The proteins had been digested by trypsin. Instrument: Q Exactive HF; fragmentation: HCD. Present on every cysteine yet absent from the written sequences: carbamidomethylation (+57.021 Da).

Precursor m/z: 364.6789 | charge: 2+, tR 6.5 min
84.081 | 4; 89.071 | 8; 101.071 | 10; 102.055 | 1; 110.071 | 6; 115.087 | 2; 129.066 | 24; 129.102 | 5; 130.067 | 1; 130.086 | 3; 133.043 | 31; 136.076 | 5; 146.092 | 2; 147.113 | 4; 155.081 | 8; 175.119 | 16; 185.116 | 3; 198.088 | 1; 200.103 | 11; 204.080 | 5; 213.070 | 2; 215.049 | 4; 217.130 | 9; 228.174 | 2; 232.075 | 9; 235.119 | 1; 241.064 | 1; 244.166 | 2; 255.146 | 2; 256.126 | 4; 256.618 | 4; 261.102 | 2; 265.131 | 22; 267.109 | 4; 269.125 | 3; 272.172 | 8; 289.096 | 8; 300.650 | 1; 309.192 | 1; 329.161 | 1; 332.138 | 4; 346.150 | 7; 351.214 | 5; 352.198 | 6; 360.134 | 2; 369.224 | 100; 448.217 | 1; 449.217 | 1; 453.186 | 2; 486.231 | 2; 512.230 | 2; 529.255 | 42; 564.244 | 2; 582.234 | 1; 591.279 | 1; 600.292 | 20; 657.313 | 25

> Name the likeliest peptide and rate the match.
1. AGACPPR [99%]

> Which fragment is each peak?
{"y1": 175.119, "y2": 272.172, "y3": 369.224, "y4": 529.255, "y4++": 265.131, "y5": 600.292, "y5++": 300.650, "y6": 657.313, "y6++": 329.161, "b2": 129.066, "b3": 200.103, "b4": 360.134, "y2-NH3": 255.146, "y3-H2O": 351.214, "y3-NH3": 352.198, "y4-NH3": 512.230, "y4-NH3++": 256.618, "a2": 101.071, "a4": 332.138, "int AC-CO": 204.080, "int AC": 232.075, "int GAC": 289.096, "Imm-C(cam)": 133.043}

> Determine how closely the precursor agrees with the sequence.
The expected m/z is 364.6790, making the error -0.4 ppm.

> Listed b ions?
b2, b3 and b4.